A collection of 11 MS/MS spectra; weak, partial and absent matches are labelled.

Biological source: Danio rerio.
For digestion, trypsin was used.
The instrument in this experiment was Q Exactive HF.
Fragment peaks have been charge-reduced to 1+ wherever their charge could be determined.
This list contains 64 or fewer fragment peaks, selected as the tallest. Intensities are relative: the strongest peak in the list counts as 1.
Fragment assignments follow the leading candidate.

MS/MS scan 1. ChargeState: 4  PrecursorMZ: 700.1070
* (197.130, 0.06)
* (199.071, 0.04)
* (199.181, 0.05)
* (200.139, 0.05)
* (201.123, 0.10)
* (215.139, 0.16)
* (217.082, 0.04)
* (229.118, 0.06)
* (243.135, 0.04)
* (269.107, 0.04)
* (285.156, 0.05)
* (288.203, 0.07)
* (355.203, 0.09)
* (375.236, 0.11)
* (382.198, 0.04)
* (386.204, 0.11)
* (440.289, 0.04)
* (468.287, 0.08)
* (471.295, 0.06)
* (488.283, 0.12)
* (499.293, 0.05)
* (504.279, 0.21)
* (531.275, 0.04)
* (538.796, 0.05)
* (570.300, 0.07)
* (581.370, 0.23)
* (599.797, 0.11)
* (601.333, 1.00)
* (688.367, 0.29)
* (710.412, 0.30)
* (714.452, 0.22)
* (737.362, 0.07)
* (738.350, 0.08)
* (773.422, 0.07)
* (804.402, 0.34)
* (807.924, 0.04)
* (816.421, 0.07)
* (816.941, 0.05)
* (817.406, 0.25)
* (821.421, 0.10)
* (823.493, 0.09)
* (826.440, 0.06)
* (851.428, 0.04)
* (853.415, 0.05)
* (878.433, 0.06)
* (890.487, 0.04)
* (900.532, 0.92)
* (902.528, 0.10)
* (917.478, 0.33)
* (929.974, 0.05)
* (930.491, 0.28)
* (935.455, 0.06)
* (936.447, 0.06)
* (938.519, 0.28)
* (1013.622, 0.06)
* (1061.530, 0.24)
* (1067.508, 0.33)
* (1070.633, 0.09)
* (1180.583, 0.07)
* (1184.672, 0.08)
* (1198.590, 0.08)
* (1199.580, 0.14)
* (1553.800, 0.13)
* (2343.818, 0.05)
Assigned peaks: b2 +TI (215.139) | b7 (804.402) | b10 +VTG (1061.530) | b2-H2O (197.130)
Top candidate: TIC(+57.02)SLQTVTGYRALLGSTYSEVTFK with an M+2 precursor - doubtful, 10%; TIC(+57.02)SLQ(+0.98)TVTGYRALLGSTYSEVTFK with an M+1 precursor - doubtful, 10%; VELKMDLPGVSIADAGDSSMFSLGSIR with an M+2 precursor - doubtful, 10%; another sequence or form - leaning, 70%

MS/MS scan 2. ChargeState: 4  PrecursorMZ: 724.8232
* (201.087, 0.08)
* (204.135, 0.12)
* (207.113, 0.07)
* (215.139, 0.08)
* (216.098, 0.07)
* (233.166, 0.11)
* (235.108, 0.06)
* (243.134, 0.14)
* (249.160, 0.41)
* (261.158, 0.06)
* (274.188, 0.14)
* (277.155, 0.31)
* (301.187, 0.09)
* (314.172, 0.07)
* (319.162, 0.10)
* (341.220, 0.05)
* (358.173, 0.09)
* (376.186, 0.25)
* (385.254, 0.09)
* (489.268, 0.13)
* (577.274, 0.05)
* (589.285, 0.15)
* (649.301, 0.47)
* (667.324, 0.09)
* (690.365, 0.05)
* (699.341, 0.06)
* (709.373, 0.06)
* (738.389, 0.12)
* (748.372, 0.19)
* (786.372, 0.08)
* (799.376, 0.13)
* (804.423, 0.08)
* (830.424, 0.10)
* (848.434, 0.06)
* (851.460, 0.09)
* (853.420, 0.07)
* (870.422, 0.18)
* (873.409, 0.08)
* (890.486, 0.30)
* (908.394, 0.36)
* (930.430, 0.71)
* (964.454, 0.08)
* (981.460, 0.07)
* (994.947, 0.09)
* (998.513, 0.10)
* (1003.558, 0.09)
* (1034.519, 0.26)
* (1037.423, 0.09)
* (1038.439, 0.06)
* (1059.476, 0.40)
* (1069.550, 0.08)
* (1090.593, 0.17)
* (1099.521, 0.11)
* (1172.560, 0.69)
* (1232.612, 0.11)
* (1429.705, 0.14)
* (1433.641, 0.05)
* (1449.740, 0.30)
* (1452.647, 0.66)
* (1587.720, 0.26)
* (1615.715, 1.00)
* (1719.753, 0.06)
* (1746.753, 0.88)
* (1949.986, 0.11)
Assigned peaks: y2 +GK (204.135) | y3 +N(+0.98) (319.162) | y4 +G (376.186) | y5 +L (489.268) | y6 +C(+57.02) (649.301) | y7 +V (748.372) | y8 +C(+57.02) (908.394) | y9 +E (1037.423) | b7 (830.424) | b13 (1452.647) | b14 +Y (1615.715) | b15 +M (1746.753) | b16++ +L (930.430) | b17++ +E (994.947) | y4-H2O (358.173) | a14 (1587.720) | internal LE-CO (215.139) | internal LE (243.134)
Top candidate: IGDTWTRPHDTGDYMLEC(+57.02)VC(+57.02)LGN(+0.98)GK - confident, 98%
Mods: carbamidomethylation on C18, carbamidomethylation on C20 and deamidation on N23; From protein: Fibronectin (fn1b, A2CEW3)

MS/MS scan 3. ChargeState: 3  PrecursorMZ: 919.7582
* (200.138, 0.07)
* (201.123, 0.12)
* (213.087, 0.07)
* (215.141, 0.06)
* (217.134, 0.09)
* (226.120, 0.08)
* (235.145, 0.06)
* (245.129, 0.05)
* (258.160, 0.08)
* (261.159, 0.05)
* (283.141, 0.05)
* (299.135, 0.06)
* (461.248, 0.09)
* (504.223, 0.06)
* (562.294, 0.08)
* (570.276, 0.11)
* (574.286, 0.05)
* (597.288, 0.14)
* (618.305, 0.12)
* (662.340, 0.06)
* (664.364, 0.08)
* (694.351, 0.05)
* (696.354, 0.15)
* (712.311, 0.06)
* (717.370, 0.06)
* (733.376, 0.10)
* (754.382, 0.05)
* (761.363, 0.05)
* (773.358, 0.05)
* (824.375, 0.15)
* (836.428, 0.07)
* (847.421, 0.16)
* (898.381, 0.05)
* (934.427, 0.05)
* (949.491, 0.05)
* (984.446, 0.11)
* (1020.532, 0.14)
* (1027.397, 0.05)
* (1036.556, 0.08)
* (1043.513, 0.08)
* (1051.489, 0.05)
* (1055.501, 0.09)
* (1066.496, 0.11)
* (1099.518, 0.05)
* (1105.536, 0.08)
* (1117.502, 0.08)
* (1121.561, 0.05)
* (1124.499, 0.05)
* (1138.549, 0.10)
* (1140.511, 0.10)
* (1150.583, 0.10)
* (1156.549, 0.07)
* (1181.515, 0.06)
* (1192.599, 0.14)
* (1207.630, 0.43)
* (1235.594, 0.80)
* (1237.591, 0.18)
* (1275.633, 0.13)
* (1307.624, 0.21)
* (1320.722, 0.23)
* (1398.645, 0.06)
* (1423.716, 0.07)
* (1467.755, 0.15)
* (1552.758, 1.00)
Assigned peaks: no assignments
Top candidate: no peptide assigned

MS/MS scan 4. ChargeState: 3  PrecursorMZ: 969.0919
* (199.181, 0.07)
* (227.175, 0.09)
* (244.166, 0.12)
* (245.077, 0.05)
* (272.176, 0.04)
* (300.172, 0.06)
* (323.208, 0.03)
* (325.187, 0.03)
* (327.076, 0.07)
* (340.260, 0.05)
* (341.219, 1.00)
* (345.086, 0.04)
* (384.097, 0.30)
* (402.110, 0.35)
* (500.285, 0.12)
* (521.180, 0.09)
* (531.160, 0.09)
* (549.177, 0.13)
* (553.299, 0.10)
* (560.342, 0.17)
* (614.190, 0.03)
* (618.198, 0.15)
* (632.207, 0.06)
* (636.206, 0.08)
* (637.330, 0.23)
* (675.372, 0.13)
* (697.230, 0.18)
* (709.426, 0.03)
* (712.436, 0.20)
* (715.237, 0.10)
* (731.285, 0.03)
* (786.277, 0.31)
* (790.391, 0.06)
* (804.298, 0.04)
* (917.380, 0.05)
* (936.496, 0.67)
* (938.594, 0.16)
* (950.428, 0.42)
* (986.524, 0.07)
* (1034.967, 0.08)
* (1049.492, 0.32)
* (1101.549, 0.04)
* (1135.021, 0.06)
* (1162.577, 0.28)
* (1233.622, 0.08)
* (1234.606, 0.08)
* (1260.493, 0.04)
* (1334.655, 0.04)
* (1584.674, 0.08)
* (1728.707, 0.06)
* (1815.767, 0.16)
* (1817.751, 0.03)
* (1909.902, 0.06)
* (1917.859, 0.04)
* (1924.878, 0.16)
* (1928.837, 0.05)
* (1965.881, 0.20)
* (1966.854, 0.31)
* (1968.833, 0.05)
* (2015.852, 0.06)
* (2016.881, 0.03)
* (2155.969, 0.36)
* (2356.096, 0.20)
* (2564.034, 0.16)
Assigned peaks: no assignments
Top candidate: no reliable match

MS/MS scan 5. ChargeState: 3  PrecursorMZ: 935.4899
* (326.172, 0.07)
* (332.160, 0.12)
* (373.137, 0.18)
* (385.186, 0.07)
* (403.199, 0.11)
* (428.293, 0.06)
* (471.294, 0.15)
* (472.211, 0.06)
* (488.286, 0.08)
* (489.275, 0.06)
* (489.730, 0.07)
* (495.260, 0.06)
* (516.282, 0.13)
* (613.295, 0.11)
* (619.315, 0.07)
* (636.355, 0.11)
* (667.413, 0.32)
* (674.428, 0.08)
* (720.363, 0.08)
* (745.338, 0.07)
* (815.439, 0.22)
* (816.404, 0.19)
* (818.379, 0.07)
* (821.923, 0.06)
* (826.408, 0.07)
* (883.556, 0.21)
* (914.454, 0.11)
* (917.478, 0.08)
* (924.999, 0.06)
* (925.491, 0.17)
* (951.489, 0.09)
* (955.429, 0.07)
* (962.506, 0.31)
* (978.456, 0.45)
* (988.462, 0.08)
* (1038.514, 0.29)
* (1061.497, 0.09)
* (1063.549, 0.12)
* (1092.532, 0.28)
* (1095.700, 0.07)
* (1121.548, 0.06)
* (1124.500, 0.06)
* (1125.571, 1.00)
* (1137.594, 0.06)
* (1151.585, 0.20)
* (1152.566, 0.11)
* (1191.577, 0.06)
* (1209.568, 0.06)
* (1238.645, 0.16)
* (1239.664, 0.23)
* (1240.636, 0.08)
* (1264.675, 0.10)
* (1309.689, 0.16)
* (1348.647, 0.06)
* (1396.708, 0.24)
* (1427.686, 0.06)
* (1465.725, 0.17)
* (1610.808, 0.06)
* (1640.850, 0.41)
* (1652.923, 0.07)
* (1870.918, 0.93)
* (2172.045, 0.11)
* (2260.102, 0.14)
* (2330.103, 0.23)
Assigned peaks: y5 (619.315) | y7 +PV (815.439) | y8 +F (962.506) | y9 +Y (1125.571) | y10 +I (1238.645) | y11 +A (1309.689) | y12 +S (1396.708) | y14 +PF (1640.850) | b8-NH3 (917.478) | internal DIP (326.172) | internal PFS (332.160) | internal PFSA (403.199) | internal AIYF (495.260) | internal PFSAI (516.282)
Top candidate: GTKAC(+57.02)FLRDIPFSAIYFPVYAHTK with an M+2 precursor - fairly confident, 90%
Mods: carbamidomethylation on C5; From protein: Calcium-binding mitochondrial carrier protein Aralar1 (slc25a12, Q6PFM3)

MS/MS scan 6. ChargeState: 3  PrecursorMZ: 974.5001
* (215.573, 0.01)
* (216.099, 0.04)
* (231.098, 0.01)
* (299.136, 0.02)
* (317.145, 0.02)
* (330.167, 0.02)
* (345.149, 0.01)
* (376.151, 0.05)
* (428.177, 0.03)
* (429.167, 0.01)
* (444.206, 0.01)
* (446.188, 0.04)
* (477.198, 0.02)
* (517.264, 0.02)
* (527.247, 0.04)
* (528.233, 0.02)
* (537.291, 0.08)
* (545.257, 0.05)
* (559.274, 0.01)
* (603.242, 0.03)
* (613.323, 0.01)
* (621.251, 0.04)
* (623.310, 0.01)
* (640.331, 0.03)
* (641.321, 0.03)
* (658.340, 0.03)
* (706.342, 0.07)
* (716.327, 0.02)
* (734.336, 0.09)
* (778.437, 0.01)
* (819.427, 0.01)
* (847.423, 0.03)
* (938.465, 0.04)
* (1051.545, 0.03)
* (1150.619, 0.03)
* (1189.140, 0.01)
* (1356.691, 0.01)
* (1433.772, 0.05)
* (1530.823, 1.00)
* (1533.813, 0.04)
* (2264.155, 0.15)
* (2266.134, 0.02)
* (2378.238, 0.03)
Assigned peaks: y4 (537.291) | y6 +QL (778.437) | y7 +C(+57.02) (938.465) | y8 +I (1051.545) | y9 +V (1150.619) | y12 +PSV (1433.772) | y13 +P (1530.823) | y20 (2264.155) | b2 +TN (216.099) | b3 +T (317.145) | b4 +E (446.188) | b5 +V (545.257) | b6 +L (658.340) | b3-H2O (299.136) | b4-H2O (428.177) | b4-NH3 (429.167) | b5-H2O (527.247) | b5-NH3 (528.233) | b6-H2O (640.331) | b6-NH3 (641.321) | a5 (517.264) | internal TE (231.098) | internal TEV (330.167) | internal PYD (376.151) | internal PYDT (477.198) | internal PYDTSG (621.251)
Top candidate: TNTEVLPYDTSGIPPSVVIC(+57.02)QLPQHR - tentative, 40%; another sequence or form - tentative, 60%

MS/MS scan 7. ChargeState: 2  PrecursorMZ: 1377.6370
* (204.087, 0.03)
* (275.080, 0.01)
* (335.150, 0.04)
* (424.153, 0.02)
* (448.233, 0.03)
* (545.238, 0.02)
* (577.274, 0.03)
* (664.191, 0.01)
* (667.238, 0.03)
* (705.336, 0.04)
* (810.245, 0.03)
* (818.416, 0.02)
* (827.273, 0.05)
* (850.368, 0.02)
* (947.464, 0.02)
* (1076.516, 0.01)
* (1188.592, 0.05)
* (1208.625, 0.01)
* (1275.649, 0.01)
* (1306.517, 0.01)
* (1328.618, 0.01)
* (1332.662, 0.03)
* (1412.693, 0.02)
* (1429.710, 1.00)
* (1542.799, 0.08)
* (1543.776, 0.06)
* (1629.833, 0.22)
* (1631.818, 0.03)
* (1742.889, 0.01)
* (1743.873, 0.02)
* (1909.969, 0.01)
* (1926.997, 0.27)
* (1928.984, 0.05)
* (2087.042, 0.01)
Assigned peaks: y2 +C(+57.02)R (335.150) | y3 +L (448.233) | y4 +E (577.274) | y5 +Q (705.336) | y6 +L (818.416) | y7 +E (947.464) | y9 +LQ (1188.592) | y10 +S (1275.649) | y11 +G (1332.662) | y12 +P (1429.710) | y13 +L (1542.799) | y14 +S (1629.833) | y15 +L (1742.889) | y17 +PS (1926.997) | y18 +C(+57.02) (2087.042) | b3 +YME (424.153) | b5 +EN (667.238) | b6 +C(+57.02) (827.273) | y12-NH3 (1412.693) | y17-NH3 (1909.969) | b6-NH3 (810.245) | internal NC(+57.02) (275.080)
Top candidate: YMEENC(+57.02)PSLSLPGSLQELQELC(+57.02)R with an M+1 precursor - confident, 99%
Mods: carbamidomethylation on C6 and carbamidomethylation on C22; From protein: Troponin I, skeletal, fast 2b.1 (tnni2b.1, Q567W1)

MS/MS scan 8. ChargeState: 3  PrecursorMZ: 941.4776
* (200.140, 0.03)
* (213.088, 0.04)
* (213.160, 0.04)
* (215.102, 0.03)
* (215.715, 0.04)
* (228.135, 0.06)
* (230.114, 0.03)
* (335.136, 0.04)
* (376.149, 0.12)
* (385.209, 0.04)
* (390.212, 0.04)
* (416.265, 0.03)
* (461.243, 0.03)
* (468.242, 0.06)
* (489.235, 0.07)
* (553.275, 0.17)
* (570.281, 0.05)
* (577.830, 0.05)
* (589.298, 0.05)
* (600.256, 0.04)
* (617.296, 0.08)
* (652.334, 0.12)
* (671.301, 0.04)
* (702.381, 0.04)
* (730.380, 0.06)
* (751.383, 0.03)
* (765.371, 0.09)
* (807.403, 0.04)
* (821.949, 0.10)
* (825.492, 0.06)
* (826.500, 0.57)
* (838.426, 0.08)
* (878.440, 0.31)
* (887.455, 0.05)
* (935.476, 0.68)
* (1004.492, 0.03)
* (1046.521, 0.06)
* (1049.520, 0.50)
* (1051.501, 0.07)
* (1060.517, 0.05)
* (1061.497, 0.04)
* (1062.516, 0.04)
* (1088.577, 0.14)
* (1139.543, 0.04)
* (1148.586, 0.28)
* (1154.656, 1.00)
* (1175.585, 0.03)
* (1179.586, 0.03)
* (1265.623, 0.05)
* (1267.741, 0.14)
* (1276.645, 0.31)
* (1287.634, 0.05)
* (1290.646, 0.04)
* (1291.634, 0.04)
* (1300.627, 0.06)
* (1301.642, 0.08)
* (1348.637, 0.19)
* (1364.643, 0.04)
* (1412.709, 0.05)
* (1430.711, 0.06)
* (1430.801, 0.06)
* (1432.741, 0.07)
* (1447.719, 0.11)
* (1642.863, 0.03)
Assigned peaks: y3 +SQR (390.212) | y4 +Y (553.275) | y5 +V (652.334) | y6 +W (838.426) | y7 +P (935.476) | y7++ (468.242) | y8 +N (1049.520) | y9 +V (1148.586) | y10 +Q (1276.645) | y12 +GV (1432.741) | b8 (878.440) | b10 +PI (1088.577) | b14 (1447.719) | b17++ +VQV (887.455) | b14-NH3 (1430.711) | a3 (228.135)
Top candidate: APSDLSH(+57.02)LPISNTGVQVNPWVYSQR - doubtful, 35%; (+57.02)-APSDLSHLPISNTGVQVNPWVYSQR - doubtful, 20%; APSD(+57.02)LSHLPISNTGVQVNPWVYSQR - doubtful, 15%; another sequence or form - doubtful, 30%

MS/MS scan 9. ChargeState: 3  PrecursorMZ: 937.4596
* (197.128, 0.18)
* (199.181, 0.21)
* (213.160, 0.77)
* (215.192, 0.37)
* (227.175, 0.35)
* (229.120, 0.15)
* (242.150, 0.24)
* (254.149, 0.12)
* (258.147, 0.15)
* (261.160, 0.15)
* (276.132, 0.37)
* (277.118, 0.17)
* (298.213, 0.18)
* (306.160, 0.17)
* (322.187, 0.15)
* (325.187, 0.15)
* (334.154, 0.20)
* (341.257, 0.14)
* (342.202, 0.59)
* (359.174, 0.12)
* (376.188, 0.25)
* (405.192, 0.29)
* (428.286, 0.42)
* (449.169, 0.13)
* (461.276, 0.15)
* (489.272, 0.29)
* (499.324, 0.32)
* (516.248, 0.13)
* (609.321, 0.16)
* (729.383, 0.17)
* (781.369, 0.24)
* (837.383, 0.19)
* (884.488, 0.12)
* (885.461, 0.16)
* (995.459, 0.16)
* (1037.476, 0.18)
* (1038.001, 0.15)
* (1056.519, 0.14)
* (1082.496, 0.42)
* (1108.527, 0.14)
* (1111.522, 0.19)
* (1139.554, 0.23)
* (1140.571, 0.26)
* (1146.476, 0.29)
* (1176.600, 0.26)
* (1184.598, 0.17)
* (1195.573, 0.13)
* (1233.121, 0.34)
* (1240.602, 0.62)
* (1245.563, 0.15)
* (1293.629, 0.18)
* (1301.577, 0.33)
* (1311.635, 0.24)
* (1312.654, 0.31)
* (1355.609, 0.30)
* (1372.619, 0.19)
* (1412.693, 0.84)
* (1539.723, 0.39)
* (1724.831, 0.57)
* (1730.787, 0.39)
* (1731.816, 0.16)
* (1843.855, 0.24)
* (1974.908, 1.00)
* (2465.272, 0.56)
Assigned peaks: y25++ (1355.609) | b12 (1293.629) | b21++ (1111.522) | y2-H2O (258.147) | y4-H2O++ (229.120) | b17-H2O (1843.855)
Top candidate: VRSSLQTSEM(+15.99)TGVHMNSSMAALQAEK with an M+1 precursor - doubtful, 15%; VRSSLQTSEMTGVHM(+15.99)NSSMAALQAEK with an M+1 precursor - doubtful, 15%; VRSSLQTSEMTGVHMNSSM(+15.99)AALQAEK with an M+1 precursor - doubtful, 5%; another sequence or form - leaning, 65%

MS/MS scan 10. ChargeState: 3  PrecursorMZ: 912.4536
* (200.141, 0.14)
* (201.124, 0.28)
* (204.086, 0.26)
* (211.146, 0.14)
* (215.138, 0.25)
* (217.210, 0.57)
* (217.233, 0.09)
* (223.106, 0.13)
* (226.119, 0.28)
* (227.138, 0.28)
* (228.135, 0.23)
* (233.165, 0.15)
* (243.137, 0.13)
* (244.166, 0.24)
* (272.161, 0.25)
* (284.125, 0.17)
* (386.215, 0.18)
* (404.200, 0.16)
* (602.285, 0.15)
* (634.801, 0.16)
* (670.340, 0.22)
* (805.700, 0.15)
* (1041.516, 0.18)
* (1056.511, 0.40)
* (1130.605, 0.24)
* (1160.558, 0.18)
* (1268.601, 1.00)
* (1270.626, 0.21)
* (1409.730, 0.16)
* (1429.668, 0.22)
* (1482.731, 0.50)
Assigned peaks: y11 (1268.601) | y11++ (634.801) | b2 +TV (201.124) | y2-H2O (200.141)
Top candidate: TVLSANAEHTAQIEGLM(+15.99)DDIDFKAK with an M+2 precursor - tentative, 55%; another sequence or form - tentative, 45%

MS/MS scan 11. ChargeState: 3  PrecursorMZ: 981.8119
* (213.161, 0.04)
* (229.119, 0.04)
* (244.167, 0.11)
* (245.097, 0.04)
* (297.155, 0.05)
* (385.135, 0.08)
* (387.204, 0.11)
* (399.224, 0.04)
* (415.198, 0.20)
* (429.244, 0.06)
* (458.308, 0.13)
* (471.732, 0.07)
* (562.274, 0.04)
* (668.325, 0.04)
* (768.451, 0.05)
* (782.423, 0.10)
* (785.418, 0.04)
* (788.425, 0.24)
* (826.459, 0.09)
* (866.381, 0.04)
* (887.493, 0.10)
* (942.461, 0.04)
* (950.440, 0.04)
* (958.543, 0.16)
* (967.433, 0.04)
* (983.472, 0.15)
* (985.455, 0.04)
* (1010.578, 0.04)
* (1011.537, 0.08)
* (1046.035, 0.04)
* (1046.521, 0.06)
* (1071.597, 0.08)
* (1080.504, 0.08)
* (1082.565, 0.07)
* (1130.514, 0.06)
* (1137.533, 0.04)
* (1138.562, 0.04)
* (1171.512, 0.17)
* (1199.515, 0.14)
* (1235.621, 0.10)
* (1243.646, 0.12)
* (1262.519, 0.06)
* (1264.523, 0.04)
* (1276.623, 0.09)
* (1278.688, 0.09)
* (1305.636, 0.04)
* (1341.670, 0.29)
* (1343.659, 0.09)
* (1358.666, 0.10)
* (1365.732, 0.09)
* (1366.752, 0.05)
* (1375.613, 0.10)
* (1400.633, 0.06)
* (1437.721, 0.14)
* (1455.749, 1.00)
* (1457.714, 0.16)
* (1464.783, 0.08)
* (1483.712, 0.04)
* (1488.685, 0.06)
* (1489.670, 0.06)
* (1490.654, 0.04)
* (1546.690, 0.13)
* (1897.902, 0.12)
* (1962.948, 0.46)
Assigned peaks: y4 (458.308) | y8 (788.425) | y9 +V (887.493) | y10 +A (958.543) | y11 +I (1071.597) | y13 +GD (1243.646) | y14 +N(+0.98) (1358.666) | y15 +P (1455.749) | b7 (782.423) | b8 +C(+57.02) (942.461) | b10 +C(+57.02)C(+57.02) (1262.519) | b11 +I (1375.613) | b12 +L (1488.685) | y14-NH3 (1341.670) | y15-H2O (1437.721) | internal DI (229.119) | internal PAQ (297.155) | internal PN(+0.98)GD (385.135) | internal DIAV (399.224)
Top candidate: LPAQSVWC(+57.02)C(+57.02)C(+57.02)ILPN(+0.98)GDIAVGASDGIIR - leaning, 80%; another sequence or form - doubtful, 20%